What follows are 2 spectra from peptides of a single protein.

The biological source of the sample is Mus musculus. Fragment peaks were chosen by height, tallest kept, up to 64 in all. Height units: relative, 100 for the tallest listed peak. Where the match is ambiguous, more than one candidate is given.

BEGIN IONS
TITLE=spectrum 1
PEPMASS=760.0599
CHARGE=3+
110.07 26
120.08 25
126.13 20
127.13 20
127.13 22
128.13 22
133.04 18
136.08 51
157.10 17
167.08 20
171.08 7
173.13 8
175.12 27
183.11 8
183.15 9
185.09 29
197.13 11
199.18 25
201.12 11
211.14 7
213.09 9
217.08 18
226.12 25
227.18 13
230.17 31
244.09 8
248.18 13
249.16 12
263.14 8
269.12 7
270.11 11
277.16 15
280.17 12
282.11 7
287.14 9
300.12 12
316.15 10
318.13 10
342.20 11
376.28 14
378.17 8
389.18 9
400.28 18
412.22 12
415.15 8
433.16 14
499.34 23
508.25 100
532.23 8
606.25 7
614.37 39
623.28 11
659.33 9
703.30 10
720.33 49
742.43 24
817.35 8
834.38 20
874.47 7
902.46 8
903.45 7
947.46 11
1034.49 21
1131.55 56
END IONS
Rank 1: LLN[Deamidated]TTDVYLLPSLNPDGFER
Certainty: 99%
Competing matches: none in contention
Matched peaks:
120.08: immonium F
136.08: immonium Y
157.10: int(PS-CO)
167.08: int(PS-H2O)
173.13: int(SL-CO)
175.12: y1
183.11: int(SL-H2O)
183.15: int(LP-CO)
185.09: int(PS)
199.18: a2
201.12: int(SL)
211.14: int(LP)
213.09: int(PD)
217.08: int(N[Deamidated]T)
226.12: y3 2+
227.18: b2
249.16: int(YL-CO)
263.14: int(VY)
270.11: int(PDG)
277.16: int(YL)
287.14: y2-NH3
300.12: int(N[Deamidated]TT-H2O)
316.15: int(TDV)
318.13: int(N[Deamidated]TT)
342.20: b3
378.17: int(DVY)
412.22: int(PSLN)
433.16: int(N[Deamidated]TTD)
508.25: y4
606.25: y5-NH3
623.28: y5
659.33: b6
703.30: y6-NH3
720.33: y6
817.35: y7-NH3
834.38: y7
903.45: b8-H2O
947.46: y8
1034.49: y9
1131.55: y10

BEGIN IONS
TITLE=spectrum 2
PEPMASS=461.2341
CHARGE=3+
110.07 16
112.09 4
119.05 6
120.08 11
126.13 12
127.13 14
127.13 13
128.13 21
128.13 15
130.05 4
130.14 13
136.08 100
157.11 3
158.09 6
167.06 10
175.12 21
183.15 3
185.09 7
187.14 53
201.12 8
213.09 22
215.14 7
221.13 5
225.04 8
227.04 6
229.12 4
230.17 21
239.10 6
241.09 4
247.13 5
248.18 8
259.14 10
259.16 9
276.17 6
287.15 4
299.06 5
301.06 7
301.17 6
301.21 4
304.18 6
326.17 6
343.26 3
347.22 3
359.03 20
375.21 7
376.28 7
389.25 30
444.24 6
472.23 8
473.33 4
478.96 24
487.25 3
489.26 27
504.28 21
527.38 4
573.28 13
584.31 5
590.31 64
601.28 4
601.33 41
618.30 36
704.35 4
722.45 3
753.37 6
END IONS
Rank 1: RFANEYPN[Deamidated]ITR
Certainty: 99%
Competing matches: none in contention
Matched peaks:
112.09: immonium R-NH3
120.08: immonium F
136.08: immonium Y
157.11: y1-H2O
158.09: y1-NH3
175.12: y1
185.09: int(PN[Deamidated]-CO)
187.14: int(IT-CO)
201.12: int(N[Deamidated]I-CO)
213.09: int(PN[Deamidated])
215.14: int(IT)
229.12: int(N[Deamidated]I)
259.14: y2-NH3
276.17: y2
287.15: b2-NH3
301.17: y5 2+
304.18: b2
326.17: int(PN[Deamidated]I)
347.22: a3
375.21: b3
389.25: y3
472.23: b4-NH3
487.25: y4-NH3
489.26: b4
504.28: y4
584.31: y5-NH3
590.31: a5
601.28: b5-NH3
601.33: y5
618.30: b5

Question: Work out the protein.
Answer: Carboxypeptidase D (Cpd, O89001).

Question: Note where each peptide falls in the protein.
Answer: LLNTTDVYLLPSLNPDGFER (169-188), RFANEYPNITR (514-524).

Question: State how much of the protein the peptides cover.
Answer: They cover 31 of 1377 residues (2%).